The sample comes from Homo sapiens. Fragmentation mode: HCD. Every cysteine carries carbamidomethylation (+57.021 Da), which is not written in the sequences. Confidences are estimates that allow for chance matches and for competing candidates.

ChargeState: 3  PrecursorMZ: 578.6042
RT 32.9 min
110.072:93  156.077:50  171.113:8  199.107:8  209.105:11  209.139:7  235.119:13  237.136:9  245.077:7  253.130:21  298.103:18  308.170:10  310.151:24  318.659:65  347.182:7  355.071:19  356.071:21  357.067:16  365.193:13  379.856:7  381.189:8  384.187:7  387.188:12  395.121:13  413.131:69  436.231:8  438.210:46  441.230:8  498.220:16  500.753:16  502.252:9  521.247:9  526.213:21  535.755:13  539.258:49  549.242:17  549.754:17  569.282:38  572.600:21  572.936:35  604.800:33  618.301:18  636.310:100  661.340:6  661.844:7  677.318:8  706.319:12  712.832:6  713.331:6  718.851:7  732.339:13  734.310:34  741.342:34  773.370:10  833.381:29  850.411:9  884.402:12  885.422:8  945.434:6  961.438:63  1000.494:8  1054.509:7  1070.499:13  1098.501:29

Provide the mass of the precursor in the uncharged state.
M = (m/z − 1.00728) × 3 = 1732.791 Da.

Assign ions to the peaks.
  156.08 y1 +H
  253.13 y2 +P
  310.15 y3 +G
  381.19 y4 +A
  438.21 y5 +G
  539.26 y6 +T
  636.31 y7 +P
  318.66 y7 2+
  773.37 y8 +H
  387.19 y8 2+
  1000.49 y10 +VQ
  500.75 y10 2+
  569.28 y11 2+ +H
  604.80 y12 2+ +A
  661.34 y13 2+ +L
  718.85 y14 2+ +D
  298.10 b3 +(pyro)-QGE
  413.13 b4 +D
  526.21 b5 +L
  734.31 b7 +AH
  833.38 b8 +V
  961.44 b9 +Q
  1098.50 b10 +H
  549.75 b10 2+
  677.32 b13 2+ +PTG
  712.83 b14 2+ +A
  741.34 b15 2+ +G
  235.12 y2-H2O
  521.25 y6-H2O
  618.30 y7-H2O
  884.40 y9-NH3
  395.12 b4-H2O
  732.34 b15-H2O 2+
  498.22 a5
  706.32 a7
  1070.50 a10
  572.60 precursor-H2O 3+
  171.11 int(PT-CO)
  199.11 int(PT)
  209.11 int(AH)
  209.14 int(HV-CO)
  237.14 int(HV)
  245.08 int(ED)
  308.17 int(AHV)
  365.19 int(HVQ)
  384.19 int(PTGAG)
  436.23 int(AHVQ)
  502.25 int(HVQH)
  110.07 Imm-H
  572.94 precursor-H2O 3+ isotope
  661.84 y13 2+ isotope
  713.33 b14 2+ isotope

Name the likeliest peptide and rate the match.
(pyro)-QGEDLAHVQHPTGAGPH, secure

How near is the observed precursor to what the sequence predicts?
Theoretical m/z = 578.6045, thus error = -0.6 ppm.

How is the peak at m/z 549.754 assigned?
What appears at m/z 549.754 is b10 2+, namely the first 10 residues (QGEDLAHVQH), charge 2+.

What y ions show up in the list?
y1, y2, y3, y4, y5, y6, y7, y8, y10, y11, y12, y13 and y14.